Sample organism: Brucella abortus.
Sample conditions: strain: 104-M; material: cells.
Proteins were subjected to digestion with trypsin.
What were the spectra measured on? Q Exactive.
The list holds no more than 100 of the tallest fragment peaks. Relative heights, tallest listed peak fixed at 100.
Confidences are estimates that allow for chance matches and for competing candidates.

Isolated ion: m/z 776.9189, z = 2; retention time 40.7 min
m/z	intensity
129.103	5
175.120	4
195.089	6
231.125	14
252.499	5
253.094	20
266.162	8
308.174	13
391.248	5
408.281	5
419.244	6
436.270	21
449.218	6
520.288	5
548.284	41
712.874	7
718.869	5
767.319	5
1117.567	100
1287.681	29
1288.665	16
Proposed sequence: KHGIPQLSTGDMLR, 90%
Formula: C66H113N21O20S
Calculated monoisotopic mass: 1551.8191 Da
Precursor error: +2.6 ppm
Matched intensity: 59%
Protein: Adenylate kinase (adk, Q57CS9)
Peak annotations:
1117.567  y10
1287.681  y12
436.270  b4
308.174  HGI internal
266.162  b2
712.874  y13++
195.089  HG internal
419.244  y3
175.120  y1